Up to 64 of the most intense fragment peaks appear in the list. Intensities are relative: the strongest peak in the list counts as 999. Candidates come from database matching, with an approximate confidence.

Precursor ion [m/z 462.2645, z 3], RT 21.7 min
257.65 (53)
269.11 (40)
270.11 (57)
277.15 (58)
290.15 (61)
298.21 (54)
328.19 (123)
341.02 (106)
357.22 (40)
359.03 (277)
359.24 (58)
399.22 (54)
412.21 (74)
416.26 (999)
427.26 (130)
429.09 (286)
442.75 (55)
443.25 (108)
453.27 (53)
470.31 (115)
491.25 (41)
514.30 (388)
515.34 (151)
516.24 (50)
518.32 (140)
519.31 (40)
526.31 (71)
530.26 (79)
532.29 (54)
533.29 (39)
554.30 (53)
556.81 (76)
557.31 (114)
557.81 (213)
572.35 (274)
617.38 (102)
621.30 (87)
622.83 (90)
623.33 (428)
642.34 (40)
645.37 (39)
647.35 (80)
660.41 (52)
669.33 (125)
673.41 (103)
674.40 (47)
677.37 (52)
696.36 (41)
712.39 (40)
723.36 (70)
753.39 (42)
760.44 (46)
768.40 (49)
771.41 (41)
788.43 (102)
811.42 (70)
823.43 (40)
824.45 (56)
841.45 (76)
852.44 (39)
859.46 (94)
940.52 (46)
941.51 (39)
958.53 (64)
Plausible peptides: {"VVVEVADTGVGIAR": "99%"}
PTMs: none; Formula: C60H105N17O20; Share of listed intensity explained: 38%; Observed mass: 1383.772 Da; Order taken from the database: I12-R14
Peak assignments: 298.21 (b3); 328.19 (VVE internal); 359.24 (y3); 399.22 (VEVA internal); 416.26 (y4); 427.26 (b4); 515.34 (y5); 526.31 (b5); 572.35 (y6); 673.41 (y7); 712.39 (b7); 771.41 (y8-17); 788.43 (y8); 841.45 (y9-18); 852.44 (b9-18); 859.46 (y9); 940.52 (y10-18); 941.51 (y10-17); 958.53 (y10)

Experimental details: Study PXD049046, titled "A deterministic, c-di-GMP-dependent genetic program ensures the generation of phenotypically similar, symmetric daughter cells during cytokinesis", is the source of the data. Taxon: Myxococcus xanthus. Sample conditions: material: cells; treatment: biotin 100 µM and cephalexin 35 µg/ml; time: 4 h; medium: 1% CTT liquid medium; extract: streptavidin enrichment of biotinylated proteins, on-bead tryptic digest. Digested with trypsin. Fragmentation was carried out by HCD, with Orbitrap Exploris 480 as the instrument.